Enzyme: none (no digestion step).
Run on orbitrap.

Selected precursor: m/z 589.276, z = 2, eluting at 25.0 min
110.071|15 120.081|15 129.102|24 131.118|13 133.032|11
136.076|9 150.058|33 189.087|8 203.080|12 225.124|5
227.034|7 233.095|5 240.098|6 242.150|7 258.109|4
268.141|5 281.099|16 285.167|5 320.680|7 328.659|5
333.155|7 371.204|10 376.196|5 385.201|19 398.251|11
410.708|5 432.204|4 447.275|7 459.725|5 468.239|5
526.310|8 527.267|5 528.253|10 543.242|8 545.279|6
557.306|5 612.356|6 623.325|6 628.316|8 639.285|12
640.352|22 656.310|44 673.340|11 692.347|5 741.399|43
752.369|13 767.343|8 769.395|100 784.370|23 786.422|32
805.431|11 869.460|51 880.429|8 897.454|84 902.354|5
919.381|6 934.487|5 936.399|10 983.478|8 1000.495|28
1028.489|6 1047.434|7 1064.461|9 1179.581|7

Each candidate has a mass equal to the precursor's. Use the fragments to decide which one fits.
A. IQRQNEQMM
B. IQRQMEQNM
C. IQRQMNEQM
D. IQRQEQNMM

Answer: A (IQRQNEQMM). The number of matched b and y ions is 13 for A, 7 for B, 7 for C and 9 for D.

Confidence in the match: near certain, 99%
Assignments:
150.06  y1
225.12  b2-17
240.10  int. EQ-18
242.15  b2
258.11  int. EQ
281.10  y2
285.17  int. QR
320.68  b5(2+)
376.20  b6-18(2+)
385.20  b6(2+)
398.25  b3
526.31  b4
527.27  int. QRQN
528.25  int. RQNE
612.36  a5
623.33  b5-17
640.35  b5
741.40  a6
752.37  b6-17
769.40  b6
869.46  a7
880.43  b7-17
897.45  b7
919.38  y7-17
936.40  y7
1000.50  a8
1028.49  b8
1047.43  y8-17
1064.46  y8